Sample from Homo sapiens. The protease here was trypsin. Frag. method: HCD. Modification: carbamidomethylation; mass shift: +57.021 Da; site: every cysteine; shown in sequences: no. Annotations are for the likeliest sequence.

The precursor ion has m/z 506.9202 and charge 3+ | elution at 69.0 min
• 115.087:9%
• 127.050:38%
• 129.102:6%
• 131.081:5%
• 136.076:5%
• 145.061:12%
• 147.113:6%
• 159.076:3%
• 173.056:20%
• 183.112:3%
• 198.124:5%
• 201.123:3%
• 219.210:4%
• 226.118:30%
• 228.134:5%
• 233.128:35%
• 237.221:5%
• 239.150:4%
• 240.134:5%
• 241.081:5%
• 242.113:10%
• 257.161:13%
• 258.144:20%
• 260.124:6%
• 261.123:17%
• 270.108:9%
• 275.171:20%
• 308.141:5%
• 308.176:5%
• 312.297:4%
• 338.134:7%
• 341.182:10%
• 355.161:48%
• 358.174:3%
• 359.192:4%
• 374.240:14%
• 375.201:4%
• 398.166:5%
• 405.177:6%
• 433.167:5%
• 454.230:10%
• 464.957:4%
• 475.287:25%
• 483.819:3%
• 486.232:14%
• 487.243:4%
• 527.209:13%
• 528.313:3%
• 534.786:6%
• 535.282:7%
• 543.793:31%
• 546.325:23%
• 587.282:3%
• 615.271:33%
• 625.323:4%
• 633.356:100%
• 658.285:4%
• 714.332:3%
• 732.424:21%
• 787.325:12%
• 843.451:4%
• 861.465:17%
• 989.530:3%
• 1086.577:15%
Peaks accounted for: 129.102 y1-H2O, 131.081 internal SA-CO, 136.076 Y immonium, 145.061 a2, 147.113 y1, 159.076 internal SA, 173.056 b2, 183.112 internal TV-H2O, 198.124 internal PQ-CO, 201.123 internal TV, 226.118 internal PQ, 228.134 internal VQ, 233.128 internal PY-CO, 242.113 a3, 257.161 y2-H2O, 258.144 y2-NH3, 260.124 internal SAT, 261.123 internal PY, 270.108 b3, 275.171 y2, 308.176 y6-H2O(2+), 355.161 internal PQE, 358.174 internal PYP, 359.192 internal VSAT, 374.240 y3, 405.177 a4, 433.167 b4, 454.230 internal PQEV, 475.287 y4, 486.232 internal PYPQ, 528.313 y5-H2O, 534.786 y10-H2O(2+), 535.282 y10-NH3(2+), 543.793 y10(2+), 546.325 y5, 625.323 y11(2+), 633.356 y6, 658.285 b6, 732.424 y7, 787.325 b7, 843.451 y8-H2O, 861.465 y8, 989.530 y9, 1086.577 y10
Putative peptide: GDPYPQEVSATVQK (very strong, 99%)
Mods: none
Elemental formula: C66H103N17O24
Monoisotopic mass: 1517.7362 Da
Explained intensity: 79%
Taxon: Homo sapiens
Precursor neutral mass: 1517.739 Da
Residues the ladder does not order: G1-D2